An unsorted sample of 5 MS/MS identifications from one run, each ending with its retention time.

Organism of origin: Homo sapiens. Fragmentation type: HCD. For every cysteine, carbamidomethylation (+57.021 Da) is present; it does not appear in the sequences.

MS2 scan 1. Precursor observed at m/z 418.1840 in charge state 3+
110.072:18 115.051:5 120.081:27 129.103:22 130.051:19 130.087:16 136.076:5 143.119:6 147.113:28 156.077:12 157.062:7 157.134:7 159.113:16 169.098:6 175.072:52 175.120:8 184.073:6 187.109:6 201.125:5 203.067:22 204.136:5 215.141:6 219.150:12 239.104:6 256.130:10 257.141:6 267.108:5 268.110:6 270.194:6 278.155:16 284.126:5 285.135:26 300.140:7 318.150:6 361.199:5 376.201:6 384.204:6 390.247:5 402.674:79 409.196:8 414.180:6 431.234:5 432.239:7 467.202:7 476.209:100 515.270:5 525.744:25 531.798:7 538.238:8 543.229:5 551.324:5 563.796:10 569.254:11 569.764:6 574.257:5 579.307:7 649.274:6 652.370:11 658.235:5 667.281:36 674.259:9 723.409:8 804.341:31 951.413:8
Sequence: DSVFHEEMMK
Assignment confidence: 99%
Matched peaks: 110.072: imm. H; 120.081: imm. F; 129.103: y1-H2O; 130.087: y1-NH3; 147.113: y1; 159.113: internal-SV-CO; 169.098: internal-SV-H2O; 175.072: a2; 187.109: internal-SV; 203.067: b2; 257.141: internal-FH-CO; 267.108: internal-HE; 278.155: y2; 284.126: b3-H2O; 285.135: internal-FH; 384.204: internal-VFH; 402.674: y6++; 409.196: y3; 414.180: internal-FHE; 467.202: y7-H2O++; 476.209: y7++; 525.744: y8++; 538.238: y4; 569.254: y9++; 649.274: y5-H2O; 667.281: y5; 804.341: y6; 951.413: y7
Retention time: 37.9 min

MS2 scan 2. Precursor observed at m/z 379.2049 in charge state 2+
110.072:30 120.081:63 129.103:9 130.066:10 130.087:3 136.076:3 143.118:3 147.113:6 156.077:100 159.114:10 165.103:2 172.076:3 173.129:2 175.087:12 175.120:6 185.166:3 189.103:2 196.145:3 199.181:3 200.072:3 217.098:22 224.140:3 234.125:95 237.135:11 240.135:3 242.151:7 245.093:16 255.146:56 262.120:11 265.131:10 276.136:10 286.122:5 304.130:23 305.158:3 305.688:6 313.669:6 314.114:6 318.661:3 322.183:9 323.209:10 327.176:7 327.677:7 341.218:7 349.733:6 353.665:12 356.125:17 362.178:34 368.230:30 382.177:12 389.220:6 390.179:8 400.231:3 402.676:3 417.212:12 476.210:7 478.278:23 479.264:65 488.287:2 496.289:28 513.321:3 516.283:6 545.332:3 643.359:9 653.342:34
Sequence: NFQIVH
Assignment confidence: 98%
Matched peaks: 110.072: imm. H; 120.081: imm. F; 156.077: y1; 234.125: a2; 237.135: y2-H2O; 240.135: y4-NH3++; 242.151: internal-QI; 245.093: b2-NH3; 255.146: y2; 262.120: b2; 276.136: internal-FQ; 313.669: y5-NH3++; 322.183: y5++; 341.218: internal-QIV; 368.230: y3; 389.220: internal-FQI; 390.179: b3; 478.278: y4-H2O; 479.264: y4-NH3; 488.287: internal-FQIV; 496.289: y4; 643.359: y5
Retention time: 35.5 min

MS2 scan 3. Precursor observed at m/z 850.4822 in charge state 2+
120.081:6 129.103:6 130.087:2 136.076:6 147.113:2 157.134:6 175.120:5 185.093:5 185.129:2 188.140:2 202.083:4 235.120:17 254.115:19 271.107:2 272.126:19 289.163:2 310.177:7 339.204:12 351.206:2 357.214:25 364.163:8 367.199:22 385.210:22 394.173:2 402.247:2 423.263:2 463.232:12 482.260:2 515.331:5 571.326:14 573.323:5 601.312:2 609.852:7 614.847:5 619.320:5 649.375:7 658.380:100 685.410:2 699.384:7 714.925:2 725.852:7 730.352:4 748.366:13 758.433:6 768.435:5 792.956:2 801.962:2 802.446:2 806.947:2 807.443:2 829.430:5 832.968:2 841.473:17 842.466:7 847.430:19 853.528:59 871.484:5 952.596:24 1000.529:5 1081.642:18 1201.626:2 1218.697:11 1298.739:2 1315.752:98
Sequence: PSSIPHEVPQILINR
Assignment confidence: 99%
Matched peaks: 175.120: y1; 185.093: b2; 235.120: internal-PH; 254.115: b3-H2O; 272.126: b3; 289.163: y2; 339.204: internal-PQI; 357.214: a4; 364.163: internal-PHE; 367.199: b4-H2O; 385.210: b4; 402.247: y3; 463.232: internal-PHEV; 482.260: b5; 515.331: y4; 601.312: b6-H2O; 609.852: y10++; 619.320: b6; 649.375: y11-H2O++; 658.380: y11++; 714.925: y12++; 730.352: b7-H2O; 748.366: b7; 758.433: y13++; 792.956: y14-H2O++; 801.962: y14++; 829.430: b8-H2O; 841.473: precursor-H2O++; 847.430: b8; 853.528: y7; 952.596: y8; 1081.642: y9; 1218.697: y10; 1298.739: y11-NH3; 1315.752: y11
Retention time: 56.8 min

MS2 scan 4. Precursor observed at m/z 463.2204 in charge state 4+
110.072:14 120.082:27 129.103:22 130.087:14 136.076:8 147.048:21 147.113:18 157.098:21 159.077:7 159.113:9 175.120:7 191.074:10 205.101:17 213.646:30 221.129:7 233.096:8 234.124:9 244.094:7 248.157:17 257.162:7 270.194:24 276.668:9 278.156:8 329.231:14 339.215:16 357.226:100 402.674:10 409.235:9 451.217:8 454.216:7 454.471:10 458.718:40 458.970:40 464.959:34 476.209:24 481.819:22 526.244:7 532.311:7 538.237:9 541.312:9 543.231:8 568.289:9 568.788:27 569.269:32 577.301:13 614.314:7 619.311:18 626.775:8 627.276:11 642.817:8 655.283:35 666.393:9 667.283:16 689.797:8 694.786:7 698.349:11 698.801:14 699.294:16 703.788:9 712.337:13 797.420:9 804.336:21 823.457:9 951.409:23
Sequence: RLSPSGDSVFHEEMMK
Assignment confidence: 99%
Matched peaks: 110.072: imm. H; 120.082: imm. F; 129.103: y1-H2O; 130.087: y1-NH3; 147.113: y1; 205.101: y3++; 270.194: b2; 278.156: y2; 329.231: a3; 339.215: b3-H2O; 357.226: b3; 402.674: y6++; 458.718: precursor-H2O++++; 458.970: precursor-NH3++++; 476.209: y7++; 538.237: y4; 541.312: b5; 626.775: y10++; 627.276: y10++ 13C; 655.283: y11++; 667.283: y5; 689.797: y12-H2O++; 698.801: y12++; 712.337: b13-H2O++; 804.336: y6; 951.409: y7
Retention time: 38.8 min

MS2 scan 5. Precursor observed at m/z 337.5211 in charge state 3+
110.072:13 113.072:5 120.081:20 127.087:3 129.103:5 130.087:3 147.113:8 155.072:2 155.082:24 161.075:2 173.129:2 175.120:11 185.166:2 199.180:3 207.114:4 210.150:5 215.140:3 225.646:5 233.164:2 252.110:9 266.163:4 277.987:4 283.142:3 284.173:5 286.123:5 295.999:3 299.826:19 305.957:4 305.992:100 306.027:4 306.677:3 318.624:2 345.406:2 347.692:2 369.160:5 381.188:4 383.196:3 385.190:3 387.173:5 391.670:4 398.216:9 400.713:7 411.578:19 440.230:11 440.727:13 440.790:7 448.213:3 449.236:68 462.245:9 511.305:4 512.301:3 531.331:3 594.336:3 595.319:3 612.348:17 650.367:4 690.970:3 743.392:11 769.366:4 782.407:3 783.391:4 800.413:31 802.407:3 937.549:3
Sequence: IPGMTLNHK
Assignment confidence: 99%
Matched peaks: 110.072: imm. H; 129.103: y1-H2O; 130.087: y1-NH3; 147.113: y1; 266.163: y2-H2O; 284.173: y2; 286.123: internal-PGM; 299.826: y8+++; 306.677: y5++; 387.173: internal-PGMT; 398.216: y3; 400.713: y7++; 440.230: y8-H2O++; 440.727: y8-NH3++; 449.236: y8++; 511.305: y4; 594.336: y5-H2O; 612.348: y5; 743.392: y6; 782.407: y7-H2O; 783.391: y7-NH3; 800.413: y7
Retention time: 39.4 min